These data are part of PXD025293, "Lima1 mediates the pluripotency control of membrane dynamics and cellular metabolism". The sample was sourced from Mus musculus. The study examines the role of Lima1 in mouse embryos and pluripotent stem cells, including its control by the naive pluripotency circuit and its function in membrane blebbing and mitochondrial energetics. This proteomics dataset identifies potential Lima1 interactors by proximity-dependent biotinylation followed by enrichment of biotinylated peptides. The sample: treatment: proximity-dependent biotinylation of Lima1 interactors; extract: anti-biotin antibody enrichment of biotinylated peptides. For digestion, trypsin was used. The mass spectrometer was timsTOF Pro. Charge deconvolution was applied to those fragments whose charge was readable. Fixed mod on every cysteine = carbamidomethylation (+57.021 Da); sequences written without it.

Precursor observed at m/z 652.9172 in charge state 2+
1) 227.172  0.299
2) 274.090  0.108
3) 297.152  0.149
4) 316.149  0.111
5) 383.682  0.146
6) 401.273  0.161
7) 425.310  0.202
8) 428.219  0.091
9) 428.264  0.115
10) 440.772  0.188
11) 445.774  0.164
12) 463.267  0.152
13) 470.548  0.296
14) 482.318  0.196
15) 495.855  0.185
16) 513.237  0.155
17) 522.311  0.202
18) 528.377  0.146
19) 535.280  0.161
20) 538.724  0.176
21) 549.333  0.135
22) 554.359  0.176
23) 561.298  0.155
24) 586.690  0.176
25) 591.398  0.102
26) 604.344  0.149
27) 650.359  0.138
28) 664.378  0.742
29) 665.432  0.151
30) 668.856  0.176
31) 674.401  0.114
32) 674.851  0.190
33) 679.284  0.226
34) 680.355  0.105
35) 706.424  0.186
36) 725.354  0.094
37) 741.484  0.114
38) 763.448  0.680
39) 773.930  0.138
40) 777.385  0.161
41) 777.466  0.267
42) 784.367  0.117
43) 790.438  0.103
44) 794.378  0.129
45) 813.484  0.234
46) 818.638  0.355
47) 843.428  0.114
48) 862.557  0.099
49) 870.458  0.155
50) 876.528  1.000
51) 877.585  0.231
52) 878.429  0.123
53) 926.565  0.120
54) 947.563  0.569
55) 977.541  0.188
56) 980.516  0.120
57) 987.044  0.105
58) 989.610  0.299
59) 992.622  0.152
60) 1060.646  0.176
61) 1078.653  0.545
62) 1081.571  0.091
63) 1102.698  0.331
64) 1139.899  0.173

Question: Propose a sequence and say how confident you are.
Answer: ILGGSVLHLVLAL, almost certain, 99%

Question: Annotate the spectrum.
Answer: 227.172 is b2, 445.774 is b9^2, 528.377 is y5, 665.432 is y6, 777.466 is b8, 877.585 is y8, 989.610 is b10, 1060.646 is y11-H2O, 1078.653 is y11, 1102.698 is b11

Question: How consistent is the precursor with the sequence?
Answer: The computed m/z is 652.9187; the error is therefore -2.2 ppm.

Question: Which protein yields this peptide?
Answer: Ubiquitin-like protein NEDD8 (Nedd8, P29595), residues 61 to 73.

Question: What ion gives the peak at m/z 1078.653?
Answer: For m/z 1078.653, the assignment is y11: the last 11 residues (GGSVLHLVLAL), charge 1+.

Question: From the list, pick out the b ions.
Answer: b2, b8, b9, b10 and b11.